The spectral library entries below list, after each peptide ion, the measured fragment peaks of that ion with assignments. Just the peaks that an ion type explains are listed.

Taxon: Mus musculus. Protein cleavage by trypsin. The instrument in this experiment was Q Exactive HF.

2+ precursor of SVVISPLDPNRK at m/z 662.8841
129.102 / 121 = y1-H2O
130.086 / 22 = y1-NH3
147.112 / 24 = y1
159.113 / 329 = a2
187.108 / 563 = b2
282.183 / 24 = internal VIS-H2O
286.176 / 491 = b3
300.191 / 65 = internal VIS
326.174 / 80 = internal PLD
368.203 / 51 = internal PNR
399.259 / 25 = b4
413.203 / 28 = internal SPLD
497.285 / 33 = y4-NH3
514.310 / 999 = y4
629.341 / 57 = y5
742.426 / 31 = y6
822.442 / 25 = y7-NH3
839.474 / 803 = y7
926.507 / 709 = y8
1039.591 / 236 = y9
1138.661 / 45 = y10
How sure: high

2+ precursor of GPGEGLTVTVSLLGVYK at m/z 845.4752
127.087 / 578 = a2
129.102 / 298 = y1-H2O
130.086 / 187 = y1-NH3
136.076 / 276 = imm Y
147.113 / 249 = y1
155.082 / 594 = b2
173.129 / 215 = internal TV-CO
187.071 / 156 = internal GE
201.124 / 195 = internal TV
212.103 / 575 = b3
244.092 / 121 = internal GEG
270.181 / 99 = internal LGV
284.125 / 495 = internal PGE
292.166 / 99 = y2-H2O
310.176 / 759 = y2
313.150 / 278 = a4
323.136 / 184 = b4-H2O
341.145 / 694 = b4
371.229 / 128 = internal GLTV
380.154 / 161 = b5-H2O
398.167 / 161 = b5
454.227 / 48 = internal PGEGL
466.268 / 879 = y4
483.257 / 348 = a6
493.239 / 514 = b6-H2O
511.249 / 119 = b6
579.349 / 544 = y5
594.288 / 244 = b7-H2O
692.443 / 190 = y6
693.357 / 127 = b8-H2O
779.467 / 649 = y7
878.536 / 313 = y8
979.581 / 972 = y9
1078.648 / 686 = y10
1179.703 / 999 = y11
1292.786 / 170 = y12
1349.795 / 447 = y13
1535.854 / 119 = y15
How sure: high